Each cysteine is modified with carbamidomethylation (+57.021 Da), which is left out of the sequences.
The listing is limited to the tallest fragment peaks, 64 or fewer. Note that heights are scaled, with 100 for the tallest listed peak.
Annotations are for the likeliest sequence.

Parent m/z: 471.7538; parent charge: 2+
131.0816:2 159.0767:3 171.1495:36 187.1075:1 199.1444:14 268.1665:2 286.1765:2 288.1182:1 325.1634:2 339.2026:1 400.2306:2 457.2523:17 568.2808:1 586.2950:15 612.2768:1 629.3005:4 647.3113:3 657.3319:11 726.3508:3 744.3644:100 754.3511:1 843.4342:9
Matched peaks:
400.2306: y4
457.2523: y5 +G
586.2950: y6 +E
657.3319: y7 +A
744.3644: y8 +S
843.4342: y9 +V
199.1444: b2 +VV
286.1765: b3 +S
568.2808: y6-H2O
726.3508: y8-H2O
268.1665: b3-H2O
339.2026: b4-H2O
171.1495: a2
131.0816: internal SA-CO
159.0767: internal SA
187.1075: internal VS
288.1182: internal SAE
Putative peptide: VVSAEGGARP
Posterior probability: 0.99
PTMs: none; Chemical formula: C39H67N13O14; Theoretical neutral mass: 941.4930 Da; Error: +0.0 ppm; Explained intensity: 95%; Cleavages seen: 6 of 9; Taxon: Trichoplusia ni; Measured neutral mass: 941.493 Da; Residues whose order the peaks leave open: G7-P10

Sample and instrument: Species in the dataset: Spodoptera frugiperda and Trichoplusia ni. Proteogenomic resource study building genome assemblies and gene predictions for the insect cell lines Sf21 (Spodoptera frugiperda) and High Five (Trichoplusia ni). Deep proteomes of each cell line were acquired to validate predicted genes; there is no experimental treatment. Conditions of this sample: strain: High Five; material: cells; extract: tryptic peptides, high pH reversed-phase prefractionated; method: MaxQuant Andromeda peak list, HCD FTMS. Digestion protease: trypsin. The software merged each recognised isotope cluster into one peak at charge 1.